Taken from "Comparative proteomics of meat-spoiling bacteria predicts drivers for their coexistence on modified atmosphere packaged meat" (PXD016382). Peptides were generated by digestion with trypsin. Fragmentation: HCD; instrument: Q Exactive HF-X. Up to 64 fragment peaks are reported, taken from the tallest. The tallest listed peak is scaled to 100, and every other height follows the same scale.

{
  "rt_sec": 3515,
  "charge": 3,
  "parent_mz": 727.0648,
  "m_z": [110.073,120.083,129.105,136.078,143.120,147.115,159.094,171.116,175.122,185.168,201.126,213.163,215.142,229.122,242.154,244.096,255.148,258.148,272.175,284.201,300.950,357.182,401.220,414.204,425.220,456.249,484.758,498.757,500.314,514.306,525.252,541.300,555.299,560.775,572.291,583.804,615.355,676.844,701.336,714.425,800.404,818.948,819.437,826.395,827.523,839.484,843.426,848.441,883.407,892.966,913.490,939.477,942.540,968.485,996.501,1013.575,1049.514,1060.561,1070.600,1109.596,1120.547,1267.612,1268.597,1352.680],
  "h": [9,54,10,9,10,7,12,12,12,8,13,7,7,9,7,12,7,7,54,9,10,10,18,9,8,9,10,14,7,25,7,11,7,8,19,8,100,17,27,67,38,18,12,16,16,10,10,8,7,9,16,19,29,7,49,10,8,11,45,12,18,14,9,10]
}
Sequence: LQQHDGFLGIGADLVTIEPR
Assignment confidence: confident
Modifications: none
Molecular formula: C97H155N27O30
Monoisotopic mass: 2178.1433 Da
Precursor mass error: +13.4 ppm
Explained intensity: 64%
Bond coverage: 14 of 19
Protein match: Chromosome partition protein Smc (smc, A0A2X0QQ28)
Position in protein: 593-612
Protein's organism: Brochothrix thermosphacta
Measured neutral mass: 2178.173 Da
Peaks accounted for:
615.355  y5
714.425  y6
272.175  y2
120.083  F immonium
996.501  b9
1070.600  y10
942.540  y8
514.306  y4
939.477  b8
401.220  y3
676.844  b13^2+
826.395  b7
498.757  b9^2+
201.126  internal VT
1109.596  b10
244.096  internal GAD
171.116  internal LG
175.122  y1
357.182  internal IGAD
1013.575  y9
1352.680  b13
143.120  internal LG-CO
110.073  H immonium
284.201  internal LGI
229.122  internal DL
185.168  internal LV-CO
583.804  b11^2+
255.148  y2-NH3
213.163  internal LV
242.154  b2
555.299  b10^2+
215.142  internal TI